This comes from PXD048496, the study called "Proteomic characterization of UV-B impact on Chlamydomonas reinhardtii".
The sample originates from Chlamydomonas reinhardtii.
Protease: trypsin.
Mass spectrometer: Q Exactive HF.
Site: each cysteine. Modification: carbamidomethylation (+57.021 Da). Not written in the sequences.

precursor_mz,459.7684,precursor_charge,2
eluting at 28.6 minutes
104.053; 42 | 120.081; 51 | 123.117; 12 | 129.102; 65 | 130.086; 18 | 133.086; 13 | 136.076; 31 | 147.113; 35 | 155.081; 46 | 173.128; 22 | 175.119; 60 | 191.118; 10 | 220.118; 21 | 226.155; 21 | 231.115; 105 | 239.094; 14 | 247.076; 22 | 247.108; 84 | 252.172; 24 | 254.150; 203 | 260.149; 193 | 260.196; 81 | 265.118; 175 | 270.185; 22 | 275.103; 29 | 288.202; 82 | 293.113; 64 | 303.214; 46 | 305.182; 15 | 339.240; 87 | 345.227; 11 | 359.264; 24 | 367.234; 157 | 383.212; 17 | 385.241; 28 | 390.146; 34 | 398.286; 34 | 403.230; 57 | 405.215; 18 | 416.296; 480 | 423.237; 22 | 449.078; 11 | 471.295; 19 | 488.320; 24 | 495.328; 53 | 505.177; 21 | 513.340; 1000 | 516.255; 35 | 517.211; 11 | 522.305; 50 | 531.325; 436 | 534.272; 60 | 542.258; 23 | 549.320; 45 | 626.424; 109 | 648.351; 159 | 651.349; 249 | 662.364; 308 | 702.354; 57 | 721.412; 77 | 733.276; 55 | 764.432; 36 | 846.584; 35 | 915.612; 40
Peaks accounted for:
m/z 513.340: y5
m/z 254.150: internal PGV
m/z 265.118: a2
m/z 367.234: internal IPGV
m/z 626.424: y6
m/z 260.196: y2
m/z 129.102: y1-H2O
m/z 293.113: b2
m/z 147.113: y1
m/z 136.076: imm. Y
m/z 275.103: b2-H2O
m/z 359.264: y3
m/z 542.258: b5-H2O
m/z 130.086: y1-NH3
Best hit: EYIPGVLK
Certainty: 0.98
Other candidates: none
Mods: none | Molecular formula: C44H71N9O12 | Explained intensity: 37% | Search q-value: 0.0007 | Species: Chlamydomonas reinhardtii